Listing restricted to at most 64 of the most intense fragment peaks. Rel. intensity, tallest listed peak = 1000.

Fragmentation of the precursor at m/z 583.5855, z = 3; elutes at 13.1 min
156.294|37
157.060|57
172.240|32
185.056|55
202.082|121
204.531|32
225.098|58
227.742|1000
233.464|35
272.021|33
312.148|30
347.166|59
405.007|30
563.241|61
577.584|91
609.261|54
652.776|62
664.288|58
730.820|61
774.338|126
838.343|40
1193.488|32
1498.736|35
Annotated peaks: 185.06 = b2-NH3; 202.08 = b2; 347.17 = y3; 563.24 = y5; 577.58 = parent-H2O+++; 609.26 = y11++; 652.78 = y12++; 664.29 = y6; 730.82 = y14++; 774.34 = y15++
Assignment: SNSGVSHQNSSTSEGDR [99%]
Molecular formula: C65H105N25O32
Calculated mass: 1747.7357 Da
Precursor mass error: -0.6 ppm
Share of listed intensity explained: 34%
Bonds covered: 7 of 16
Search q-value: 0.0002
Measured neutral mass: 1747.735 Da

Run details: Digested with trypsin. Dissociation method: HCD.